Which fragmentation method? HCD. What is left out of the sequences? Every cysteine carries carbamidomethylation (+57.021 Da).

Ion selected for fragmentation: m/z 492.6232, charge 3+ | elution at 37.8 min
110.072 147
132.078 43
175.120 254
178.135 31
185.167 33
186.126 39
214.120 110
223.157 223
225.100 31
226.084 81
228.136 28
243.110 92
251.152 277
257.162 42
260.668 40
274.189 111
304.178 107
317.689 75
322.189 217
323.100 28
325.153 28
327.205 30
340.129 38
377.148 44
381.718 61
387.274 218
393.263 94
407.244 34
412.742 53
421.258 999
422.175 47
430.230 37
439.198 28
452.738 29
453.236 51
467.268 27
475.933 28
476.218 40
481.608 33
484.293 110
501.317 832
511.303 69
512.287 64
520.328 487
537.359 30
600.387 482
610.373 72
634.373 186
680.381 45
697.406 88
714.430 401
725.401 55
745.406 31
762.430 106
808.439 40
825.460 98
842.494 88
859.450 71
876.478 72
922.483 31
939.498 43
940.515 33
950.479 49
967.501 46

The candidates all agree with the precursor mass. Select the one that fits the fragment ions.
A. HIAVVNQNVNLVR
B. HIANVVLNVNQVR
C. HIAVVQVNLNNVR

The answer is A.

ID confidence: 99%
Assigned peaks: immonium H 110.072 | y1 175.120 | internal-VN-CO 186.126 | internal-VN 214.120 | a2 223.157 | internal-NL 228.136 | internal-NQ 243.110 | b2 251.152 | y2-NH3 257.162 | b5(2+) 260.668 | y2 274.189 | b3-H2O 304.178 | b6(2+) 317.689 | b3 322.189 | internal-VNL 327.205 | b7(2+) 381.718 | y3 387.274 | a4 393.263 | b4 421.258 | b8-NH3(2+) 430.230 | y4-NH3 484.293 | y4 501.317 | b5 520.328 | y5 600.387 | b6 634.373 | y6-NH3 697.406 | y6 714.430 | b7-NH3 745.406 | b7 762.430 | y7-NH3 825.460 | y7 842.494 | b8-NH3 859.450 | b8 876.478 | y8-NH3 939.498